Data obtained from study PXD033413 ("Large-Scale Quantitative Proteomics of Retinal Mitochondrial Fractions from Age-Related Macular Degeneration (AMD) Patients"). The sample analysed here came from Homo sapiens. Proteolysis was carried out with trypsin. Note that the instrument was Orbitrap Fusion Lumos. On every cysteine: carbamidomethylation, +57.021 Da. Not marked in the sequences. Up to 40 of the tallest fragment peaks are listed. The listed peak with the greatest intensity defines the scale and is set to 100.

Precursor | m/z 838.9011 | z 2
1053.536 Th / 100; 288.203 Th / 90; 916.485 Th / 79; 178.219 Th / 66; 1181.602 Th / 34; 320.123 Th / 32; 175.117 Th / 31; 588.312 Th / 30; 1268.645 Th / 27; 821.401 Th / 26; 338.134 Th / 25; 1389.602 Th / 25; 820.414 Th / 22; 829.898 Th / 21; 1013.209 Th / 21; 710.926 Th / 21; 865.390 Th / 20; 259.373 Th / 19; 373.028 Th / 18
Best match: SSYASQHSQLGQDLR
Confidence in the match: 99%
Also possible: none in contention
Mods: none | Monoisotopic mass: 1675.7914 Da | Matched intensity: 70% | Bond coverage: 8 of 14 | From protein: Plakophilin-4 (PKP4, Q99569)
Fragment annotation: 175.117 = y1, 288.203 = y2, 588.312 = y5, 916.485 = y8, 1053.536 = y9, 1181.602 = y10, 1268.645 = y11, 338.134 = b3, 1389.602 = b13, 320.123 = b3-H2O, 829.898 = precursor-H2O++